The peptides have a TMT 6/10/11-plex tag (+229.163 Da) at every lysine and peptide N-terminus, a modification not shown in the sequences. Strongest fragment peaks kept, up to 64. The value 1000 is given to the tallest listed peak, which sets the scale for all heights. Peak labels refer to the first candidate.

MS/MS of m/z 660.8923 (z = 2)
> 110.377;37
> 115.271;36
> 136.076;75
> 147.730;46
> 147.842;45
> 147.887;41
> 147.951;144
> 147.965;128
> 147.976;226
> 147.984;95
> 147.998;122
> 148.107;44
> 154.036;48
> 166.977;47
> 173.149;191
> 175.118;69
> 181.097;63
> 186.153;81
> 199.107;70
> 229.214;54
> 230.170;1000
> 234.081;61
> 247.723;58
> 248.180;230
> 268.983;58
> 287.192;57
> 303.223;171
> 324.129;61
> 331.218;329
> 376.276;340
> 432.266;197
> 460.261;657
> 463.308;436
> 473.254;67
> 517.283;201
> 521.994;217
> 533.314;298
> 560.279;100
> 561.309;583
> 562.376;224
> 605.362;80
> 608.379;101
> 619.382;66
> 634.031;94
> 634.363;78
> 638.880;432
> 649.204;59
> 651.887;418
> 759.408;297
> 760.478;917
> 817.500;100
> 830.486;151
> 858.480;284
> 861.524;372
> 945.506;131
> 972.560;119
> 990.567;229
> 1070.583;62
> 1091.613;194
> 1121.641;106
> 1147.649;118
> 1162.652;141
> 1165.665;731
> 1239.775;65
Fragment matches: [(376.276, "y1"), (463.308, "y2"), (562.376, "y3"), (760.478, "y5"), (861.524, "y6"), (990.567, "y7"), (331.218, "b1"), (460.261, "b2"), (561.309, "b3"), (759.408, "b5"), (858.480, "b6"), (945.506, "b7"), (972.560, "y7-H2O"), (303.223, "a1"), (432.266, "a2"), (533.314, "a3"), (830.486, "a6"), (651.887, "precursor-H2O^2"), (181.097, "TP-H2O internal"), (199.107, "TP internal"), (230.170, "whole tag")]
Candidates, best first:
  TETPTVSK - 99%
Modified residues: only the fixed ones
Theoretical neutral mass: 1319.7702 Da
Intensity explained: 59%
Bond coverage: 6 of 7
Observed mass: 1319.770 Da

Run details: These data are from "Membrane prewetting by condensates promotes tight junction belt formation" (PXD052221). The sample was prepared from Canis lupus familiaris. Recorded for this sample: strain: MDCK-II. The digest was prepared with trypsin. The spectra were recorded on Orbitrap Fusion Lumos.